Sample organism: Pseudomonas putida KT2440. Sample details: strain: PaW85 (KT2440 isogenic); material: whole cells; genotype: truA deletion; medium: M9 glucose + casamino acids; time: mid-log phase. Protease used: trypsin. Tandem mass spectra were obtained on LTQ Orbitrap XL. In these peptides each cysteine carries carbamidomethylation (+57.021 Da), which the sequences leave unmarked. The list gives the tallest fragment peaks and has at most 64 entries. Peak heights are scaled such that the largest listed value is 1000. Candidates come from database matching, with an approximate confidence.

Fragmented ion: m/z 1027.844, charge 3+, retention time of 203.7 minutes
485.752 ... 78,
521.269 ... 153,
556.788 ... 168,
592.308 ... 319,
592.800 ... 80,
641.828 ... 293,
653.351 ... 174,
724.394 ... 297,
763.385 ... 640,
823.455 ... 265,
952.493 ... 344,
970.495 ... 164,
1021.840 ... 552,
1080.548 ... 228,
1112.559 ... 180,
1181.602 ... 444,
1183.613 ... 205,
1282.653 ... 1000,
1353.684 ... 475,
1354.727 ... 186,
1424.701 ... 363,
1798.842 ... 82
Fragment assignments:
y_5	653.351
y_6	724.394
y_7	823.455
y_8	952.493
y_9	1080.548
b_8	970.495
b_8++	485.752
b_9++	521.269
b_10	1112.559
b_10++	556.788
b_11	1183.613
b_11++	592.308
b_12	1282.653
p-H2O+++	1021.840
Best match: QRVETEQVAAAVNQM(+15.99)AATSQEVANHVQR
How sure: 90%
Modified residues: oxidation on M15
Molecular formula: C125H209N43O46S
Calculated mass: 3080.5058 Da
Explained intensity: 62%
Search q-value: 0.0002
Source protein: Methyl-accepting chemotaxis protein (E6B08_08910, A0A4D6XAT2)
Position in protein: 274-301
Organism: Pseudomonas putida
Measured neutral mass: 3080.510 Da